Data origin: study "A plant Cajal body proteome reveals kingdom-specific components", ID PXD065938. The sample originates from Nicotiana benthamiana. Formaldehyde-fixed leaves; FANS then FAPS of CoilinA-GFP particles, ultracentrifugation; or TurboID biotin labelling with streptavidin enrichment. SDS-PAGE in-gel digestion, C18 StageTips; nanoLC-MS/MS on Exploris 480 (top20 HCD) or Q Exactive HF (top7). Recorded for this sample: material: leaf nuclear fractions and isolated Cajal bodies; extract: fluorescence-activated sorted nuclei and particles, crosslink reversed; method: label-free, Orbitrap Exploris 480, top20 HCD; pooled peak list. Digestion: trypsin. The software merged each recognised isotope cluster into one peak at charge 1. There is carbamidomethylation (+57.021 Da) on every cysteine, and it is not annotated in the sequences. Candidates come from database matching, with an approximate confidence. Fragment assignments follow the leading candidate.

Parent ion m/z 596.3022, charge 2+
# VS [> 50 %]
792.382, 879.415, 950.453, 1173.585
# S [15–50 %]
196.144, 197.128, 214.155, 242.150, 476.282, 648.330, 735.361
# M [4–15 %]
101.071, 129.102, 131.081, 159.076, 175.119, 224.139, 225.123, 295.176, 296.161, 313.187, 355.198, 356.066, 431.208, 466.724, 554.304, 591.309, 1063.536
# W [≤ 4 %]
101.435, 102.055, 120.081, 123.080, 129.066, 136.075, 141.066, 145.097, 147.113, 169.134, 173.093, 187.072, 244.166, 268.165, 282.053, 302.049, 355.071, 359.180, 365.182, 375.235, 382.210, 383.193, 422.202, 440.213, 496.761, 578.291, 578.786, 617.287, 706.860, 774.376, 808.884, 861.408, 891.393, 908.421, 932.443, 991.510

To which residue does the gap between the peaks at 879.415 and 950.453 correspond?
The difference is 71.038, which corresponds to alanine (A), residue mass 71.037.

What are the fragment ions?
175.119  y1 +R
375.235  y3 +TV
476.282  y4 +T
591.309  y5 +D
648.330  y6 +G
735.361  y7 +S
792.382  y8 +G
879.415  y9 +S
440.213  y9++
950.453  y10 +A
1063.536  y11 +L
242.150  b2 +QL
313.187  b3 +A
359.180  y7-H2O++
774.376  y8-H2O
861.408  y9-H2O
431.208  y9-H2O++
932.443  y10-H2O
466.724  y10-H2O++
224.139  b2-H2O
225.123  b2-NH3
295.176  b3-H2O
296.161  b3-NH3
382.210  b4-H2O
383.193  b4-NH3
101.071  a1
214.155  a2
131.081  int(AS-CO)
141.066  int(AS-H2O)
159.076  int(AS)

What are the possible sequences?
QLASGSGDTTVR - 99%

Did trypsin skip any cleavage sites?
Missed cleavages: none.

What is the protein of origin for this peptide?
Notchless protein homolog (LOC104248591, A0A1U7YMG4, Nicotiana sylvestris), residues 130 to 141 (other genes whose proteins hold it: 2).

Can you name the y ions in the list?
y1, y3, y4, y5, y6, y7, y8, y9, y10 and y11.